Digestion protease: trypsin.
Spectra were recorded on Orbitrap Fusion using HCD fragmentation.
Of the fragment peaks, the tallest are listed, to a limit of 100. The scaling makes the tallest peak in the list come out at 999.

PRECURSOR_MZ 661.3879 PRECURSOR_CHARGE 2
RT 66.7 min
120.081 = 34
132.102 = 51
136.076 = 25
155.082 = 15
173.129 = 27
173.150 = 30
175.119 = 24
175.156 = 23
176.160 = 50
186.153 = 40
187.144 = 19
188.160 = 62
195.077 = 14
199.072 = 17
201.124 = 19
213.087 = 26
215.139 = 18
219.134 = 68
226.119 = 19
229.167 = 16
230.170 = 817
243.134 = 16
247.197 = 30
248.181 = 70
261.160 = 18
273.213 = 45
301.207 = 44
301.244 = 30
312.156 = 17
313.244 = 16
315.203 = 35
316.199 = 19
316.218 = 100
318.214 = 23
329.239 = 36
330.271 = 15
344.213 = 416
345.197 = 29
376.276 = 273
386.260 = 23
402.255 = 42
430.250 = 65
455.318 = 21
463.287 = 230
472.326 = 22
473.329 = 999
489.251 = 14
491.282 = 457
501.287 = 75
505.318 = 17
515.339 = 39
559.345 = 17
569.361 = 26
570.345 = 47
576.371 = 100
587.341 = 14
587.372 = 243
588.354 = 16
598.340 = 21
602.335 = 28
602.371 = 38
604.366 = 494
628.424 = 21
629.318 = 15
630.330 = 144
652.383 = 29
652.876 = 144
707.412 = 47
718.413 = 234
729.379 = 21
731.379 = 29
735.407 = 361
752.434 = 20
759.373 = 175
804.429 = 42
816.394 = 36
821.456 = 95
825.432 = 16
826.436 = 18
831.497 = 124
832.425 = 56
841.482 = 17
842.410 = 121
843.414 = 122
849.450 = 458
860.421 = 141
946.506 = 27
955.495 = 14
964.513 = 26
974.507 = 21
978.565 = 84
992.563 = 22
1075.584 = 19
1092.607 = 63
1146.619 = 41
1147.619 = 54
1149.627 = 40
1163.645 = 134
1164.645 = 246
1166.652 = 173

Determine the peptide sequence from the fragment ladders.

Precursor: m/z 661.3879; charge: 2+; neutral mass: 1320.761 Da.

Start at 19.018 (water plus a proton) and follow the y series from the C-terminus:
y1 376.276: +357.258 = K(+229.16)
y2 473.329: +97.053 = P
y3 587.372: +114.043 = N
y4 718.413: +131.041 = M
y5 831.497: +113.084 = L/I
y6 978.565: +147.068 = F
Taking the last y ion from MH+ leaves 343.20 = N with the terminal +229.16

b series, read from the N-terminus, starting from a proton (1.007):
b1 344.213: +343.206 = N with the terminal +229.16
b2 491.282: +147.069 = F
b3 604.366: +113.084 = L/I
b4 735.407: +131.041 = M
b5 849.450: +114.043 = N
b6 946.506: +97.056 = P
Subtract the last b ion from the whole peptide (MH+, less water): 357.25 = K(+229.16)

Match = (+229.16)-NFLMNPK(+229.16), mass (calc.) = 1320.763 Da. The masses do not tell L from I, so that choice is not read from the ladders.

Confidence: very strong, 99%
Interpreted peaks: {"Imm-F": 120.081, "intact tag": 230.170, "int. FL": 261.160, "a1": 316.218, "b1": 344.213, "y1": 376.276, "y2-H2O": 455.318, "a2": 463.287, "y2": 473.329, "b2": 491.282, "y3-H2O": 569.361, "y3-NH3": 570.345, "a3": 576.371, "b3-NH3": 587.341, "y3": 587.372, "b3": 604.366, "p-H2O 2+": 652.383, "p-NH3 2+": 652.876, "a4": 707.412, "y4": 718.413, "b4": 735.407, "a5": 821.456, "y5": 831.497, "b5-NH3": 832.425, "b5": 849.450, "b6": 946.506, "y6": 978.565}